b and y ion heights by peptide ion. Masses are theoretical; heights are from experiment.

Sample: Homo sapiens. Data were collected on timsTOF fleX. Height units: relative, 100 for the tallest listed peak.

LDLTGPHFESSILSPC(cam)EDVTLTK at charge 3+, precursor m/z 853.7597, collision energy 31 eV
```
649.325(100) b12^2
705.867(70) b13^2
531.760(66) y9^2
749.383(47) b14^2
877.925(39) b16^2
913.448(39) y16^2
1049.494(37) b19^2
676.388(33) y6
965.461(30) y8
561.361(29) y5
1062.514(26) y9
1149.546(24) y10
1497.758(24) b14
631.818(22) y11^2
1109.538(20) y20^2
575.276(19) y10^2
1410.726(18) b13
1297.642(15) b12
805.430(13) y7
592.783(12) b11^2
1262.630(11) y11
1184.558(5) b11
```

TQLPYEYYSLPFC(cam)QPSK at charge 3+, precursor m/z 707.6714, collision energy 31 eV
```
946.450(100) y15^2
889.908(75) y14^2
343.198(74) b3
488.750(69) y8^2
1063.524(68) y9
432.208(66) y7^2
766.355(66) y6
863.408(65) y7
1145.515(61) b9
895.420(58) b7
230.114(54) b2
331.198(54) y3
976.492(41) y8
619.287(38) y5
732.356(36) b6
603.314(20) b5
1058.483(20) b8
1258.599(12) b10
```

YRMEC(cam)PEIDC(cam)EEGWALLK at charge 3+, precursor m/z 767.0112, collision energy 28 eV
```
483.694(100) b7^2
444.318(66) y4
370.646(63) b5^2
740.285(61) b5
373.281(58) y3
610.784(48) y10^2
553.271(47) y9^2
1020.418(47) b16^2
687.419(45) y6
677.765(44) b10^2
928.358(44) b14^2
816.461(44) y7
780.374(41) y13^2
945.504(39) y8
260.197(38) y2
667.326(36) y11^2
597.750(35) b9^2
966.381(35) b7
990.431(35) y16^2
835.318(34) b13^2
963.876(34) b15^2
580.255(31) b4
1076.960(28) b17^2
742.286(28) b11^2
630.397(27) y5
1079.465(25) b8
806.807(25) b12^2
1194.492(25) b9
473.256(18) y8^2
1220.562(16) y10
1105.535(16) y9
1333.646(15) y11
540.236(15) b8^2
320.172(6) b2
```

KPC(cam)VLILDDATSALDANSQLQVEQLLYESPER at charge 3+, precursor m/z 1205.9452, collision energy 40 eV
```
401.214(100) y3
780.352(92) y6
1362.690(87) y11
966.987(84) y16^2
1002.505(78) y17^2
488.246(76) y4
1500.273(69) b27^2
1177.107(62) b22^2
1241.628(61) b23^2
899.456(60) b17^2
1007.002(59) b19^2
617.289(58) y5
842.435(58) b16^2
1362.200(58) b25^2
1063.544(52) b20^2
893.436(51) y7
1127.573(49) b21^2
942.972(48) b18^2
1566.291(44) y28^2
1116.561(41) y19^2
1226.645(35) b11
1564.795(35) b28^2
1418.742(33) b26^2
1134.579(25) y9
1195.595(24) y21^2
824.506(22) b7
1006.520(15) y8
```

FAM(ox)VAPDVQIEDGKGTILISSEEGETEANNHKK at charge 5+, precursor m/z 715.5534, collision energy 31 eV
```
536.254(100) b5
693.318(96) y12^2
894.945(77) b17^2
838.403(71) b16^2
780.350(69) y14^2
736.834(65) y13^2
941.480(60) y8
836.892(57) y15^2
628.797(56) y11^2
748.333(44) b7
975.460(42) b9
847.402(35) b8
711.390(33) y6
1121.569(23) y21^2
1088.545(21) b10
1217.587(21) b11
1385.629(10) y12
1070.522(10) y9
```

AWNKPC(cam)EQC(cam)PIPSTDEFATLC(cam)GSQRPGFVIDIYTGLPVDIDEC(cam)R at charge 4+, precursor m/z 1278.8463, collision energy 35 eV
```
502.229(100) y8^2
637.806(69) y11^2
1544.689(68) b27^2
1550.752(64) y13
692.810(61) b11^2
807.330(54) y6
1003.451(48) y8
1173.557(40) y10
1467.652(25) b25^2
```

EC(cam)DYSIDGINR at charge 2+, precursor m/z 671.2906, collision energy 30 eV
```
289.162(100) y2
459.267(96) y4
774.410(93) y7
883.314(77) b7
290.081(65) b2
687.378(62) y6
937.474(56) y8
655.203(42) b5
1053.419(33) b9
574.294(22) y5
1052.501(11) y9
```

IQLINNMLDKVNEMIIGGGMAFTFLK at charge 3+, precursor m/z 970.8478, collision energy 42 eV
```
971.502(100) y9
942.010(82) b16^2
582.361(69) b5
1028.523(63) y10
970.521(62) b17^2
1282.719(56) b11
940.528(40) b8
1141.607(12) y11
```

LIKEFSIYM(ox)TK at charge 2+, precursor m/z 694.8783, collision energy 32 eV
```
758.375(100) y6
395.196(86) y3
831.497(57) b7
1162.581(43) y9
484.313(30) b4
1034.486(23) y8
```

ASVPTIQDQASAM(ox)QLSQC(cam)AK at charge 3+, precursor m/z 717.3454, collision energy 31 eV
```
727.324(100) y13^2
605.781(96) y11^2
697.388(93) b7
946.946(84) y17^2
593.271(66) y5
940.473(64) b9
706.355(57) y6
1052.486(55) y9
569.329(11) b6
```